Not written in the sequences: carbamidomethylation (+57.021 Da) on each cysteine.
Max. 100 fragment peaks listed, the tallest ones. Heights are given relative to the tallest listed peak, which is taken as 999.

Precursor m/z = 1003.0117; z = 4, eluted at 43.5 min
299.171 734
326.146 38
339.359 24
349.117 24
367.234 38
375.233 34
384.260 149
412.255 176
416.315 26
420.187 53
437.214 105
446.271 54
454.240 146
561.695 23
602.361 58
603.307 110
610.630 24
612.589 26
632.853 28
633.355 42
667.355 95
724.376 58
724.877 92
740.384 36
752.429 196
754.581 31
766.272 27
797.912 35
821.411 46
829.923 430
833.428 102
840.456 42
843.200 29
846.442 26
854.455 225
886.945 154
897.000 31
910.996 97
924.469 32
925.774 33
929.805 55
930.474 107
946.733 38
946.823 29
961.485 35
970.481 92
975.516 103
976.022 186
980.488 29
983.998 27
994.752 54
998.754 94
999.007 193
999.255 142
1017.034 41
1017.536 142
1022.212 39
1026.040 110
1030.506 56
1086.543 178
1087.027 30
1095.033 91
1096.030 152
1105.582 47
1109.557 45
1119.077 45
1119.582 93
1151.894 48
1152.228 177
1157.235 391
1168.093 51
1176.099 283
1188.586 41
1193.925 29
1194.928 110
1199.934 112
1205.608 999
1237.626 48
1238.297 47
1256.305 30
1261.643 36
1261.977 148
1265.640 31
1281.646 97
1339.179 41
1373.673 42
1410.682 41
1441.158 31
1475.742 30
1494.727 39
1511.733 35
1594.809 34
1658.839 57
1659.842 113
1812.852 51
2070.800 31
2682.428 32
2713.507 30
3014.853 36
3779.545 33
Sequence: LNALKPDNRIESEGGLIETWNPNNKPFQCAGVALSR (prob. 0.99)
Formula: C174H278N52O55S | Mass error: -2.5 ppm | Intensity explained: 73% | Backbone bonds with an ion: 20 of 35 | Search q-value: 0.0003 | Protein match: Glycinin G1 (GY1, P04776) | Position in protein: 36-71 | Species: Glycine max
Ions assigned: y3 at 375.233; y4 at 446.271; y6 at 602.361; y8 at 833.428; y9 at 961.485; y11 at 1205.608; y11++ at 603.307; y12++ at 667.355; y13++ at 724.376; y15 at 1658.839; y15++ at 829.923; y16++ at 886.945; y18++ at 1030.506; y19++ at 1095.033; y29+++ at 1086.543; y31+++ at 1157.235; y32+++ at 1199.934; y33+++ at 1237.626; b3 at 299.171; b4 at 412.255; b7 at 752.429; b11++ at 632.853; b15 at 1594.809; b15++ at 797.912; b16++ at 854.455; b17++ at 910.996; b18++ at 975.516; b19++ at 1026.040; b20++ at 1119.077; b21++ at 1176.099; b23++ at 1281.646; b32+++ at 1188.586; y15-NH3++ at 821.411; b19-H2O++ at 1017.034; b19-NH3++ at 1017.536; a4 at 384.260; prec-NH3++++ at 998.754; int. NPN at 326.146; int. PNNK at 454.240; b11++ iso1 at 633.355; y13++ iso1 at 724.877; b18++ iso1 at 976.022; prec-NH3++++ iso1 at 999.007; prec-NH3++++ iso2 at 999.255; b20++ iso1 at 1119.582; y15 iso1 at 1659.842

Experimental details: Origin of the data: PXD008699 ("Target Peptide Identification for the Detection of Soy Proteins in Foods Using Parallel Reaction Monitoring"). The sample under study is from Glycine max. Digestion: trypsin. The mass spectrometer used was Q Exactive, with HCD as the fragmentation method.